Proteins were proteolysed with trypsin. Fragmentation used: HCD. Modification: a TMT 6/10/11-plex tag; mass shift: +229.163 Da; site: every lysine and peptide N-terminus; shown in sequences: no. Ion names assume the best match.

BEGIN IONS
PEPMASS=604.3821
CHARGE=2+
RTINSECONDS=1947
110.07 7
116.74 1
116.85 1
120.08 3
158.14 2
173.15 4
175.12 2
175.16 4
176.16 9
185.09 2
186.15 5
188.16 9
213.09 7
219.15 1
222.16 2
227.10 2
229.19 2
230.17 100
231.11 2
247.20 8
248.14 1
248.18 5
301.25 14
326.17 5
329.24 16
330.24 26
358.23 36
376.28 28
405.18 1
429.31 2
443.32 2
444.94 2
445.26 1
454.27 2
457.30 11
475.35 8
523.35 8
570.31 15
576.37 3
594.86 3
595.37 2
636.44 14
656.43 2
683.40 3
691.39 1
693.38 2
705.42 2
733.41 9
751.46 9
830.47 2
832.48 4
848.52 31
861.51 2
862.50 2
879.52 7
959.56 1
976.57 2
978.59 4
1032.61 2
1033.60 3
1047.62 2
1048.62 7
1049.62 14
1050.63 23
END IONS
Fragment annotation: 120.08 = immonium F, 230.17 = whole tag, 301.25 = a1, 329.24 = b1, 376.28 = y1, 429.31 = a3, 457.30 = b3, 595.37 = precursor-H2O++, 636.44 = y3, 751.46 = y4, 832.48 = b6, 861.51 = y6-H2O, 862.50 = y6-NH3, 879.52 = y6
Top hit: VGADFLK
Est. probability: 70%